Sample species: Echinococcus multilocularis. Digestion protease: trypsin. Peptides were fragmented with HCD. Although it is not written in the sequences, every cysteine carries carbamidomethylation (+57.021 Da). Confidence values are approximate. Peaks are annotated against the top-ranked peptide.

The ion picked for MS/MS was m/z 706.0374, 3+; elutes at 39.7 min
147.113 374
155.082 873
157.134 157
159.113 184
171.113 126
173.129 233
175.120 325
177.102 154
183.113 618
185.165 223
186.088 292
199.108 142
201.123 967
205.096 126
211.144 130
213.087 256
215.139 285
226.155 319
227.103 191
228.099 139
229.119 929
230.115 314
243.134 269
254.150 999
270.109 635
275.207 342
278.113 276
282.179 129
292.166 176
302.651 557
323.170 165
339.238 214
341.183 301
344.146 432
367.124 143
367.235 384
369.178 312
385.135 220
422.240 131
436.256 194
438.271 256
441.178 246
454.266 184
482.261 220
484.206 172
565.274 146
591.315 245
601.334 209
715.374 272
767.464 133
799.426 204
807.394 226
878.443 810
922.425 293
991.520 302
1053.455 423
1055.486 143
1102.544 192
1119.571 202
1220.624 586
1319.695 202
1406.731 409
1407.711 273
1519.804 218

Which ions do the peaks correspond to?
y1 (147.113); y2 (275.207); y3 (438.271); y4 (601.334); y5 (715.374); y6 (878.443); y7 (991.520); y8 (1119.571); y9 (1220.624); y10 (1319.695); y11 (1406.731); y12 (1519.804); b2 (229.119); b3 (344.146); y8-NH3 (1102.544); a2 (201.123); internal PGV (254.150); internal DPG (270.109); internal PGVL (367.235); internal DPGV (369.178); internal DDPG (385.135); internal YNY (441.178); internal PGVLS (454.266)

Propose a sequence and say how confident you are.
LDDPGVLSVTQIYNYYKK
Confidence in the match: confident

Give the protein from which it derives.
Transaldolase (EmuJ_000092800, A0A087VYA8), residues 201 to 218.